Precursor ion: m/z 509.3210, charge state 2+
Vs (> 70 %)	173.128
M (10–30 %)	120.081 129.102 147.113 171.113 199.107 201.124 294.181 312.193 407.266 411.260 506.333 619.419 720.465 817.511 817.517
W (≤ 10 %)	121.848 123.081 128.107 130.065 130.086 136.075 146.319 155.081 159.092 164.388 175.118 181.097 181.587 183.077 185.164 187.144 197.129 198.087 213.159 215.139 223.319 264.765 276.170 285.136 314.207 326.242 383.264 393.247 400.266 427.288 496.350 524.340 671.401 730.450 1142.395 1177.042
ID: LSPILSLFK
Posterior probability: 45%
Next best: LPSILSLFK (30%); another sequence or form (25%)
Precursor neutral mass: 1016.627 Da
Peak identities (first sequence):
m/z 120.081: imm. F
m/z 129.102: y1-H2O
m/z 130.086: y1-NH3
m/z 147.113: y1
m/z 173.128: a2
m/z 201.124: b2
m/z 276.170: y2-H2O
m/z 294.181: y2
m/z 314.207: int(ILS)
m/z 383.264: a4
m/z 393.247: b4-H2O
m/z 407.266: y3
m/z 411.260: b4
m/z 427.288: int(ILSL)
m/z 496.350: a5
m/z 506.333: b5-H2O
m/z 524.340: b5
m/z 720.465: y6
m/z 817.517: y7

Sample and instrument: Taxon: Priestia megaterium NBRC 15308 = ATCC 14581. Experimental condition: strain: NBRC 15308 (ATCC 14581). The peptides come from proteins digested with trypsin. MS used: Q Exactive.